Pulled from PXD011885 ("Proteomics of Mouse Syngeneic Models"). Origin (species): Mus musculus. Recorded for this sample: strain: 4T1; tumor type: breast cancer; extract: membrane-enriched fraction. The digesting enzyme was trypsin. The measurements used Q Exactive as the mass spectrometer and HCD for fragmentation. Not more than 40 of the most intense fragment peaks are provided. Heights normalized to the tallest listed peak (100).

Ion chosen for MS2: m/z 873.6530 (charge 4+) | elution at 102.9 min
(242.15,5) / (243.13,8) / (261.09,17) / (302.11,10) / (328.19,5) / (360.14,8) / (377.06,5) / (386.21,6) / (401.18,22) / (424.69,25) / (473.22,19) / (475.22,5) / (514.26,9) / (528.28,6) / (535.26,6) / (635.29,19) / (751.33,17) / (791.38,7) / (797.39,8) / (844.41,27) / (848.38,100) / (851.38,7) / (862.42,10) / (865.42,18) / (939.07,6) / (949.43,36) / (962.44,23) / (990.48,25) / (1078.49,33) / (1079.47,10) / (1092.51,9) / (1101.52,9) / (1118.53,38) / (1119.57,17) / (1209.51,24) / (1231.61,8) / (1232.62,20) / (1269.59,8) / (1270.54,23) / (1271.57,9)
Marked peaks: 535.26 y4+, 751.33 y6+, 848.38 y7+, 424.69 y7++, 949.43 y8+, 475.22 y8++, 1209.51 y10+, 473.22 b4+, 1092.51 b19++, 386.21 y3-H2O+, 962.44 b17-H2O++, 242.15 internal-LQ, 243.13 internal-EL, 261.09 internal-ME
Likeliest peptide: LTEELQTVENGYHDNPTLEVMETPSEMQEK
Probability correct: 0.90
Mods: none; Chemical formula: C147H231N37O57S2; Precursor error: +2.1 ppm; Bond coverage: 7 of 29; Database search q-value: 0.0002; Neutral mass: 3490.583 Da